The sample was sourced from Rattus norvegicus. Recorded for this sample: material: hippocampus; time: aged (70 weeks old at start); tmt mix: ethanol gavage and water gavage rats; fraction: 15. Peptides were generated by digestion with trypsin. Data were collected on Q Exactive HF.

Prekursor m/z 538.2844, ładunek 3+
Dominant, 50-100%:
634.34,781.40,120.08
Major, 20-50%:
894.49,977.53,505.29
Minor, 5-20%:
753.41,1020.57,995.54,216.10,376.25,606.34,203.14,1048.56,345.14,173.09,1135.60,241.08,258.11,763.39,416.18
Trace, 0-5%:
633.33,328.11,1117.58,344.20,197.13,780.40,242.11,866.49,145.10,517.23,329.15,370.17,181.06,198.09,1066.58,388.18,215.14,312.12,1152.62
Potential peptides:
  [+304.2071]-AEEFLTASQEAL (very strong)
Elemental formula: C65[13C]7H114N14[15N]2O25
Calculated monoisotopic mass: 1611.8317 Da
Error: -0.2 ppm
Matched intensity: 88%
Bond coverage: 8 of 11
From protein: Serine/threonine-protein phosphatase 2A 56 kDa regulatory subunit (Ppp2r5d, A0A8I6A6K6)
Location: 660-671
Species: Rattus norvegicus
Matched peaks: 634.34 (b3), 781.40 (b4), 120.08 (imm F), 894.49 (b5), 977.53 (b6-H2O), 505.29 (b2), 753.41 (a4), 995.54 (b6), 216.10 (internal-SQ), 376.25 (b1), 606.34 (a3), 203.14 (y2), 1048.56 (b7-H2O), 345.14 (internal-SQE), 173.09 (internal-TA), 1135.60 (b8-H2O), 258.11 (internal-QE), 763.39 (b4-H2O), 416.18 (internal-ASQE), 197.13 (internal-LT-H2O), 866.49 (a5), 145.10 (internal-TA-CO), 329.15 (internal-QEA), 198.09 (internal-SQ-H2O), 1066.58 (b7), 388.18 (internal-TASQ), 215.14 (internal-LT)